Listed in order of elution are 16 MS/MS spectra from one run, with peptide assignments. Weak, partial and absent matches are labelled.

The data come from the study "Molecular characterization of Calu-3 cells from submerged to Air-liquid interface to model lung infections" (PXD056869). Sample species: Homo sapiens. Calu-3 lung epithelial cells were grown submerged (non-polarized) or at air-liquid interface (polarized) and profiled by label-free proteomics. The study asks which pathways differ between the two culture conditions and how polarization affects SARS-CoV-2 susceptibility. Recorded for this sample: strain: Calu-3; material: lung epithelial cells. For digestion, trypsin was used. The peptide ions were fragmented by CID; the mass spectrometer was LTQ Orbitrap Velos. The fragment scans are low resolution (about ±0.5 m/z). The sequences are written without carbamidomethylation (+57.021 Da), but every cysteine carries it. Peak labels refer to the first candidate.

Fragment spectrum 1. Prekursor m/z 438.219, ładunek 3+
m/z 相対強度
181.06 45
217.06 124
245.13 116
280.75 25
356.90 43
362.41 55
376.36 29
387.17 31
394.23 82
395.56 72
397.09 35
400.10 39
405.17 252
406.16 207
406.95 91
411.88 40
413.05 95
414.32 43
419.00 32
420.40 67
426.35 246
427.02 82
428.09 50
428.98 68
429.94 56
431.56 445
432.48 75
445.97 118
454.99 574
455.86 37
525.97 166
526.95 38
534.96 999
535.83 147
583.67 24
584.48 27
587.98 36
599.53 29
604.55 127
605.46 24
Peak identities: a2 at 217.06 | b2 at 245.13 | b3-H2O at 387.17 | b3 at 405.17 | y8-H2O²⁺ at 445.97 | y8²⁺ at 454.99 | y9-H2O²⁺ at 525.97 | y9²⁺ at 534.96 | y10²⁺ at 599.53
Plausible peptides:
#1 DECPHSQALKK | 0.99

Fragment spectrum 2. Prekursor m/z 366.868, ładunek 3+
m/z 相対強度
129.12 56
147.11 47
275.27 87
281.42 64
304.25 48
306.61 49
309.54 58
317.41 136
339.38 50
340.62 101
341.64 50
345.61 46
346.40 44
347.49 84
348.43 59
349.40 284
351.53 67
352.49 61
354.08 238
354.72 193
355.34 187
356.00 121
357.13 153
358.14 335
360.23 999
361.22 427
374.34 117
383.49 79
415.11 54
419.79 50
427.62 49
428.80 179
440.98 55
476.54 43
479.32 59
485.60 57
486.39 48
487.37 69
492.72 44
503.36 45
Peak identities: y1 at 147.11 | b6-H2O²⁺ at 354.08 | y3-NH3 at 357.13 | y3 at 374.34 | y4 at 503.36
Plausible peptides:
#1 PQLEQENIK | 0.20
#2 DGTAGIPNLQL | 0.15

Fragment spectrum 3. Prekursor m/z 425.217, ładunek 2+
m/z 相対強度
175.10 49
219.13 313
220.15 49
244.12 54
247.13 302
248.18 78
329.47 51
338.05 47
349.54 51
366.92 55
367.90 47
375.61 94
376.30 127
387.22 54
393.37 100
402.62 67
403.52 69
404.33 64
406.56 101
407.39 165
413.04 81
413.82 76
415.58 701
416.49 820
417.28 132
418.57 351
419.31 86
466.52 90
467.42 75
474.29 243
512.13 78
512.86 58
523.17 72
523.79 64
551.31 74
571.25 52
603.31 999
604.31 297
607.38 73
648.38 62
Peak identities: y1 at 175.10 | a2 at 219.13 | b2 at 247.13 | y6²⁺ at 375.61 | b3 at 376.30 | precursor-H2O²⁺ at 416.49 | y3 at 417.28 | y4 at 474.29 | y5 at 603.31 | y5+i at 604.31
Plausible peptides:
#1 VFEGQNR | 0.98

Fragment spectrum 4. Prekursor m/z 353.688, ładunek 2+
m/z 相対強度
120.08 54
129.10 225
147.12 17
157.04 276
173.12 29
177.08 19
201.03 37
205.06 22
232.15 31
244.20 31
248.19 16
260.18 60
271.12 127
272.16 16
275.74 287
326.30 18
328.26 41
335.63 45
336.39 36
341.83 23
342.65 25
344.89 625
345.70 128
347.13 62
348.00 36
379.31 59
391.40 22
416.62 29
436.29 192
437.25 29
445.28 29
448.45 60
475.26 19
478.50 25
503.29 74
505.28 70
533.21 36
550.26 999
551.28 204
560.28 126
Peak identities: F immonium at 120.08 | a2 at 129.10 | b2 at 157.04 | y2 at 232.15 | b3 at 271.12 | y5²⁺ at 275.74 | b4 at 328.26 | precursor-H2O²⁺ at 344.89 | y3 at 379.31 | y4 at 436.29 | y4+i at 437.25 | b5 at 475.26 | y5-NH3 at 533.21 | y5 at 550.26 | y5+i at 551.28
Plausible peptides:
#1 GVNGFGR | 0.95

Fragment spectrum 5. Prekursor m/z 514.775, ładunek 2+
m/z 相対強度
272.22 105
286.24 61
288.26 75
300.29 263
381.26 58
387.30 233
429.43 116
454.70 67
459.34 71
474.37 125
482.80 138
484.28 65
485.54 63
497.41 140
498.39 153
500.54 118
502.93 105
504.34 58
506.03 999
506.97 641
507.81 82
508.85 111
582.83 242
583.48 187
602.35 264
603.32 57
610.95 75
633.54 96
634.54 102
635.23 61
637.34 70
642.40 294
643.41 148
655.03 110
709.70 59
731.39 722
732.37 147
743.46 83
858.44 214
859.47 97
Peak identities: b4 at 387.30 | b5 at 484.28 | precursor-H2O²⁺ at 506.03 | y5 at 642.40 | y5+i at 643.41 | y6 at 743.46 | y7 at 858.44 | y7+i at 859.47
Plausible peptides:
#1 VADTPELQR | 0.95

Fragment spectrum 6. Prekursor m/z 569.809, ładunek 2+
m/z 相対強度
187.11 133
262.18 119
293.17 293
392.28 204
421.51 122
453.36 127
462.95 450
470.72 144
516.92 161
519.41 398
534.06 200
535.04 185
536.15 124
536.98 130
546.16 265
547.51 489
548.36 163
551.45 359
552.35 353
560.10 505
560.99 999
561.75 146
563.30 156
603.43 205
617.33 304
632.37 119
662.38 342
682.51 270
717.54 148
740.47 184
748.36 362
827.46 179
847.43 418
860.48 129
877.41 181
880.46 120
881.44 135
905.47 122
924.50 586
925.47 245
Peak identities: a2 at 187.11 | y2 at 262.18 | y7²⁺ at 462.95 | y4 at 519.41 | precursor-H2O²⁺ at 560.99 | y5 at 632.37 | b6 at 748.36 | b7-NH3 at 860.48 | b7 at 877.41 | y7 at 924.50 | y7+i at 925.47
Plausible peptides:
#1 TIYELKEDK | 0.98

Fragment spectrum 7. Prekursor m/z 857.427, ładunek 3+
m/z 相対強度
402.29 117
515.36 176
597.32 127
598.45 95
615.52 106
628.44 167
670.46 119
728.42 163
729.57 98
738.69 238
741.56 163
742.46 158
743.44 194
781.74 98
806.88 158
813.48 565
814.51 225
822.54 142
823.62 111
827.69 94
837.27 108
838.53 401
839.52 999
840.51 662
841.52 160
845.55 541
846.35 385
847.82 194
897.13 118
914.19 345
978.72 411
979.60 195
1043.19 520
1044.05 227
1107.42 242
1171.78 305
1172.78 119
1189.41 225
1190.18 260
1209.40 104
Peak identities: b5-NH3 at 597.32 | b6 at 743.44 | y13²⁺ at 806.88 | y15²⁺ at 914.19 | y16²⁺ at 978.72 | y17²⁺ at 1043.19 | y18²⁺ at 1107.42 | y19²⁺ at 1171.78
Plausible peptides:
#1 QVEKEETNEIQVVNEEPQ(deam)RDR | 0.25
#2 QVEKEETNEIQVVN(deam)EEPQRDR | 0.20
#3 QVEKEETNEIQVVNEEPQRDR at M+1 | 0.15

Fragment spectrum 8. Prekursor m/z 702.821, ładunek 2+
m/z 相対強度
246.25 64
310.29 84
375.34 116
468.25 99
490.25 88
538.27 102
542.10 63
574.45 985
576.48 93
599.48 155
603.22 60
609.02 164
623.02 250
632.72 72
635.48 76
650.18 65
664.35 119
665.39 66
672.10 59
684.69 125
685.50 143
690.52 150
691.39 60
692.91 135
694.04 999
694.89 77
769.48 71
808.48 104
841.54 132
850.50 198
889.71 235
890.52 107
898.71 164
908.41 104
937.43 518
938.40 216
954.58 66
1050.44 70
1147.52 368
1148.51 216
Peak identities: y2 at 246.25 | y3 at 375.34 | b4 at 468.25 | y4 at 490.25 | y10²⁺ at 574.45 | y5 at 603.22 | y11²⁺ at 623.02 | y6 at 690.52 | y6+i at 691.39 | precursor-H2O²⁺ at 694.04 | y7 at 850.50 | y8 at 937.43 | y8+i at 938.40 | y9 at 1050.44 | y10 at 1147.52 | y10+i at 1148.51
Plausible peptides:
#1 CPPLSCSLDEAR | 0.99

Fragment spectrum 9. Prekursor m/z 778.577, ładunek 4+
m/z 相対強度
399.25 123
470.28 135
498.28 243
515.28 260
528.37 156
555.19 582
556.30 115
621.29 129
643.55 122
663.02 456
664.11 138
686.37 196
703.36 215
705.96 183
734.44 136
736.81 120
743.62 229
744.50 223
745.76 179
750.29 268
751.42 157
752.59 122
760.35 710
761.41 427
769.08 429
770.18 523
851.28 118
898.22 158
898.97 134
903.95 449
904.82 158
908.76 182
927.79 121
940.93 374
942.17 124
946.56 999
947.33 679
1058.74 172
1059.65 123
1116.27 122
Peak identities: y6-NH3 at 686.37 | y6 at 703.36 | y12²⁺ at 743.62 | y23³⁺ at 903.95 | y15²⁺ at 908.76 | y25³⁺ at 946.56 | y18²⁺ at 1058.74 | y19²⁺ at 1116.27
Plausible peptides:
#1 LCGACGNFDGDQTNDWHDSQEKPAMEK at M+1 | 0.45
#2 LCGACGNFDGDQTNDWHDSQ(deam)EKPAMEK | 0.05
#3 LCGACGNFDGDQTN(deam)DWHDSQEKPAMEK | 0.05

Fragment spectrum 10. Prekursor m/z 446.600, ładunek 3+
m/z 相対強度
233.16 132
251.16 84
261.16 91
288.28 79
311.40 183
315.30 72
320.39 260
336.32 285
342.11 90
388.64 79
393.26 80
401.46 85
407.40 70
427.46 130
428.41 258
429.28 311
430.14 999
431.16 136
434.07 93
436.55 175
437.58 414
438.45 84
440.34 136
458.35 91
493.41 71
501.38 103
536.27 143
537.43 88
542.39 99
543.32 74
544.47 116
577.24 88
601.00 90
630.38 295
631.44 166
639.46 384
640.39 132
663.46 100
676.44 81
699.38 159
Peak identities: b2-H2O at 233.16 | b2 at 251.16 | y6²⁺ at 320.39 | b7²⁺ at 427.46 | b4 at 536.27 | y5 at 542.39 | y9²⁺ at 544.47 | y10²⁺ at 601.00 | y6 at 639.46 | y6+i at 640.39 | b5 at 699.38
Plausible peptides:
#1 HLVWYPGKPLK | 0.99

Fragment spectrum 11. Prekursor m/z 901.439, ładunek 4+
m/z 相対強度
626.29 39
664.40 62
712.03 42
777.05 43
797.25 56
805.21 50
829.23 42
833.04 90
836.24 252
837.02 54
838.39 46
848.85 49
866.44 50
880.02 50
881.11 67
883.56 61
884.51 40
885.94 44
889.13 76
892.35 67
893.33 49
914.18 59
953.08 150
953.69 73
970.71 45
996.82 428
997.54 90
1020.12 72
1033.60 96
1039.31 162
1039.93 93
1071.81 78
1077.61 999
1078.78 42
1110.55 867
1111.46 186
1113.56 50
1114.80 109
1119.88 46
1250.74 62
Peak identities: b16²⁺ at 889.13 | y26³⁺ at 953.08 | y27³⁺ at 996.82 | y28³⁺ at 1039.31 | y19²⁺ at 1077.61 | y30³⁺ at 1110.55 | y11 at 1250.74
Plausible peptides:
#1 SWVNQMESQTGEASKLPYDVTPEQALAHEEVK at M+1 | 0.60
#2 SWVNQMESQTGEASKLPYDVTPEQ(deam)ALAHEEVK | 0.05

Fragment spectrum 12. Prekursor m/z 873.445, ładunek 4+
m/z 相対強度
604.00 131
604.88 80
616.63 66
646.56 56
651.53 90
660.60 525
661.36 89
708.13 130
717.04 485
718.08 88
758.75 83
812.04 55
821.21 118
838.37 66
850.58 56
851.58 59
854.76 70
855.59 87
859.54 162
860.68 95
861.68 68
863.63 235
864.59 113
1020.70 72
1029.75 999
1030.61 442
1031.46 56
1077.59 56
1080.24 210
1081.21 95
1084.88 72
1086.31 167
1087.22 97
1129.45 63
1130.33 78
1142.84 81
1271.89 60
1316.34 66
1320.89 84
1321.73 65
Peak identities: b10²⁺ at 604.00 | b11²⁺ at 660.60 | b12²⁺ at 717.04 | y14²⁺ at 758.75 | y15²⁺ at 851.58 | y8 or b15²⁺ at 859.54 | y19-H2O²⁺ at 1020.70 | y19²⁺ at 1029.75 | y29³⁺ at 1084.88 | y20²⁺ at 1086.31 | y21²⁺ at 1142.84 | b23²⁺ at 1316.34 | y24²⁺ at 1320.89
Plausible peptides:
#1 HTTCNHVVEQLLPTSAWGTHYVVPTLASQSR at M+1 | 0.85

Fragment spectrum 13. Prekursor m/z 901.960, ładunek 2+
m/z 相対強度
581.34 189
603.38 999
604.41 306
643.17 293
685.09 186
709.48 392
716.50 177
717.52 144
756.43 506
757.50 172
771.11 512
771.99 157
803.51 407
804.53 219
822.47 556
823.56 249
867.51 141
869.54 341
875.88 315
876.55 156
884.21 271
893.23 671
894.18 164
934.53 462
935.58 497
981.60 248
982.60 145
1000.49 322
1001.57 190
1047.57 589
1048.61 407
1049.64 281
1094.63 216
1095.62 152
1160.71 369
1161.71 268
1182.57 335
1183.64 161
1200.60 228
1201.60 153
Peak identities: y5 at 603.38 | y5+i at 604.41 | b6 at 643.17 | y12²⁺ at 685.09 | y6 at 716.50 | b7 at 756.43 | b7+i at 757.50 | y14²⁺ at 771.11 | y7 at 803.51 | y7+i at 804.53 | b8 at 869.54 | precursor-H2O²⁺ at 893.23 | y8 at 934.53 | b9 at 1000.49 | b9+i at 1001.57 | y9 at 1047.57 | y9+i at 1048.61 | y10 at 1160.71 | y10+i at 1161.71 | b11-H2O at 1182.57 | b11-H2O+i at 1183.64 | b11 at 1200.60 | b11+i at 1201.60
Plausible peptides:
#1 FDGDAHLLMSIPSPFR | 0.99

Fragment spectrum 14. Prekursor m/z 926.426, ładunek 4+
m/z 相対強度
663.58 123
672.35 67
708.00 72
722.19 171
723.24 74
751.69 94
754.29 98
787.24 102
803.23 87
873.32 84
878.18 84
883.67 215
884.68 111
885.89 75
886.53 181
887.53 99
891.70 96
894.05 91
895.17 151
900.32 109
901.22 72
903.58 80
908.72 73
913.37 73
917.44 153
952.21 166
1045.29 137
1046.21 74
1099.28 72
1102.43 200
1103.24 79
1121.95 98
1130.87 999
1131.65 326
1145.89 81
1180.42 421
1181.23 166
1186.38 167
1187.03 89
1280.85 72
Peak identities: b11²⁺ at 672.35 | b7 at 886.53 | b7+i at 887.53 | y14²⁺ at 895.17 | b15²⁺ at 900.32 | y16²⁺ at 1045.29 | y17²⁺ at 1102.43 | y18²⁺ at 1130.87 | y19²⁺ at 1180.42 | y21²⁺ at 1280.85
Plausible peptides:
#1 LHLDEDYPCSLVGNWN(deam)TWYGEQDQAVHLWR | 0.25
#2 LHLDEDYPCSLVGNWNTWYGEQ(deam)DQAVHLWR | 0.25
#3 LHLDEDYPCSLVGNWNTWYGEQDQ(deam)AVHLWR | 0.25
#4 LHLDEDYPCSLVGN(deam)WNTWYGEQDQAVHLWR | 0.10

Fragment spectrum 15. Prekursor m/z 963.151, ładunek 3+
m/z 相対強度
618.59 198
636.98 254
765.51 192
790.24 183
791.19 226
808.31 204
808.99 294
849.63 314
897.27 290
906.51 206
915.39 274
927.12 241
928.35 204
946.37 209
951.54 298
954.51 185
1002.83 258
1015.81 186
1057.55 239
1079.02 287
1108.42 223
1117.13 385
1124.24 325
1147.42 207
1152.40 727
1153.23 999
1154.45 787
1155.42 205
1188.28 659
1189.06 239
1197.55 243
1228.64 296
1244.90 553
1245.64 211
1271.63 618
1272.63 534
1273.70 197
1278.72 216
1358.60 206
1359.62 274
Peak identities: b14²⁺ at 765.51 | b20²⁺ at 1057.55 | b23²⁺ at 1228.64 | y11 at 1271.63 | y11+i at 1272.63 | y12 at 1358.60
Plausible peptides:
#1 TSQ(deam)TWHGGIATIFQSPGDEVWGVVWK | 0.20
#2 TSQTWHGGIATIFQ(deam)SPGDEVWGVVWK | 0.15
#3 TSQTWHGGIATIFQSPGDEVWGVVWK at M+1 | 0.10

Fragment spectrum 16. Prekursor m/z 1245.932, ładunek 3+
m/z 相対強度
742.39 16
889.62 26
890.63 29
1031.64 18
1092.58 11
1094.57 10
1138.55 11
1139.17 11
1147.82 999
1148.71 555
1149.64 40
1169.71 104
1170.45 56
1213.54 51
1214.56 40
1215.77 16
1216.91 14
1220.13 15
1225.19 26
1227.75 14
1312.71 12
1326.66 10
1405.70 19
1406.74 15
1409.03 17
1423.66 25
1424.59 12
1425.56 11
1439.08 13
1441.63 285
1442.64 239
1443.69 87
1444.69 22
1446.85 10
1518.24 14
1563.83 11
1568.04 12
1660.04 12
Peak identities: y8 at 889.62 | y19²⁺ at 1147.82 | y30³⁺ at 1169.71 | b11 at 1213.54 | b11+i at 1214.56 | b13 at 1441.63 | b13+i at 1442.64
Plausible peptides:
#1 LDGPFAVCHDTLDPRPFLEQCVYDLCVVGGER at M+1 | 0.60